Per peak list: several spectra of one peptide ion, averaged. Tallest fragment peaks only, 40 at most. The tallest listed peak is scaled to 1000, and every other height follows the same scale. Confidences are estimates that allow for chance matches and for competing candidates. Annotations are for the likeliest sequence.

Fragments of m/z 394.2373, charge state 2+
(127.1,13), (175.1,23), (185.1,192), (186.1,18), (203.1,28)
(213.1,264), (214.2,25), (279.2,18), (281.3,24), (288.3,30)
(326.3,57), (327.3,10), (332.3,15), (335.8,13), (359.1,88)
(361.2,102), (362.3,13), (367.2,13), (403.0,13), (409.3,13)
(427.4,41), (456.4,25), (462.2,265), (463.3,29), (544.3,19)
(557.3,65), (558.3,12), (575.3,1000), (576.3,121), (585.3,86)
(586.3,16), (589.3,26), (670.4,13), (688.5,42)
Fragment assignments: 175.1: y1; 361.2: y3; 462.2: y4; 575.3: y5; 288.3: y5++; 688.5: y6; 213.1: b2; 326.3: b3; 427.4: b4; 557.3: y5-H2O; 185.1: a2; 456.4: a5; 585.3: a6; 362.3: y3 isotope; 463.3: y4 isotope; 576.3: y5 isotope
Likeliest peptide: VLLTGER
Chance of being right: 98%
Alternative assignments: none
PTMs: none | Chemical formula: C34H62N10O11 | Theoretical neutral mass: 786.4600 Da | Share of listed intensity explained: 86% | Bonds covered: 5 of 6 | Protein: Nicotinate-nucleotide pyrophosphorylase [carboxylating] (nadC, P30011) | Residues: 113-119

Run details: Source organism: Escherichia coli. The peptide ions were fragmented by CID. Fragment tolerance: 0.5 m/z.